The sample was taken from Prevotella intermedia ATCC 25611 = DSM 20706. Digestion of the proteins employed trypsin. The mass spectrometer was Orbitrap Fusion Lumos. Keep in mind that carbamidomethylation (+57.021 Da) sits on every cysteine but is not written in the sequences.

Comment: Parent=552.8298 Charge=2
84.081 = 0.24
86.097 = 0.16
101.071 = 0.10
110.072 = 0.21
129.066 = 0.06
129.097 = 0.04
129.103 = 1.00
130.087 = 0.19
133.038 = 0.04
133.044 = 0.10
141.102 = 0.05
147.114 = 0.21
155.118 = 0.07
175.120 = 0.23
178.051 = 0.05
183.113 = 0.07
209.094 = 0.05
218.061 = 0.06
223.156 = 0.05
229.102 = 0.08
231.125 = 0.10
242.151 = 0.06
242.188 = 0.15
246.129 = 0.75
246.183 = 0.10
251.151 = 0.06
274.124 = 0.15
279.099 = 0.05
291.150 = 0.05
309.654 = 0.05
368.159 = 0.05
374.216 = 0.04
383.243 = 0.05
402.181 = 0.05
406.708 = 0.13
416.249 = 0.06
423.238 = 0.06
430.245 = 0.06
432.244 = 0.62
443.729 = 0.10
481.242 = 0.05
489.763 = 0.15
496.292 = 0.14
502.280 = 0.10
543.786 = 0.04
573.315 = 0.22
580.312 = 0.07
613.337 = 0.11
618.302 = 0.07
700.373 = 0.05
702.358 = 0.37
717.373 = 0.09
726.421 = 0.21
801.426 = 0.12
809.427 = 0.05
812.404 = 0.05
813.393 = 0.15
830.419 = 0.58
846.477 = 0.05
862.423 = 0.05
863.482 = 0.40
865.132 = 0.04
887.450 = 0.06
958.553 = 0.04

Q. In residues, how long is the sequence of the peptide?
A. 9 amino acid residues.

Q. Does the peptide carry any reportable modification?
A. Nope.

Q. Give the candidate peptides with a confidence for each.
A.
* IKHLTEHVK (very high)

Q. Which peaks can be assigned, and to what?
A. 147.11: y1, 246.18: y2, 383.24: y3, 613.34: y5, 726.42: y6, 863.48: y7, 432.24: y7(2+), 496.29: y8(2+), 242.19: b2, 430.25: b7(2+), 958.55: b8, 129.10: y1-18, 130.09: y1-17, 423.24: y7-18(2+), 368.16: int. TEH, 481.24: int. HLTE, 84.08: K-17 immonium, 86.10: L/I immonium, 110.07: H immonium
Likely interfering peptide: CLQEAQAQR (2+), giving 175.12: y1, 274.12: b2, 374.22: y3, 402.18: b3, 502.28: y4, 573.32: y5, 702.36: y6, 830.42: y7